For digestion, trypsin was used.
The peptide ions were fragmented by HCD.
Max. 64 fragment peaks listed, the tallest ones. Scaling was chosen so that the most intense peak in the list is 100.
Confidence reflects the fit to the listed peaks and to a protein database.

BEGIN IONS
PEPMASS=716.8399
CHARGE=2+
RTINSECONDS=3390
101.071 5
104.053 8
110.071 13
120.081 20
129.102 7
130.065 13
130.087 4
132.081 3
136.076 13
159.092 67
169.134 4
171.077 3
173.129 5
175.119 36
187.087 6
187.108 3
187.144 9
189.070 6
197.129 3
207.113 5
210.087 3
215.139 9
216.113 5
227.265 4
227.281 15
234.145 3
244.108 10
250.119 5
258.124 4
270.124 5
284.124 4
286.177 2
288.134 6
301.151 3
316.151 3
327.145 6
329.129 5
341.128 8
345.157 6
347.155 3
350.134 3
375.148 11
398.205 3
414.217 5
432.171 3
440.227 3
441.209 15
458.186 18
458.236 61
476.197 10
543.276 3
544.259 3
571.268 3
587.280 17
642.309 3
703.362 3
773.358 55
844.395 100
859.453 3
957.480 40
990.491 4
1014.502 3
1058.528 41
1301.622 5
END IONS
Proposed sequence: MGWTIAWEPADR (99%)
Elemental formula: C65H93N17O18S
Bond coverage: 9 of 11
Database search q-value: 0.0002
Observed mass: 1431.665 Da
Peptide ends: one end was not made by the enzyme
Order not fixed by the main ion series: P9-D11
Peak assignments:
  104.053 M immonium
  159.092 W immonium
  175.119 y1
  187.144 TI-CO internal
  189.070 b2
  197.129 TI-H2O internal
  215.139 TI internal
  216.113 GW-CO internal
  244.108 GW internal
  258.124 AW internal
  270.124 WT-H2O internal
  284.124 PAD internal
  286.177 TIA internal
  288.134 WT internal
  327.145 GWT-H2O internal
  345.157 GWT internal
  347.155 a3
  375.148 b3
  440.227 y4-H2O
  441.209 y4-NH3
  458.186 b4-H2O
  458.236 y4
  476.197 b4
  571.268 b5-H2O
  587.280 y5
  642.309 b6-H2O
  773.358 y6
  844.395 y7
  957.480 y8
  1058.528 y9
  1301.622 y11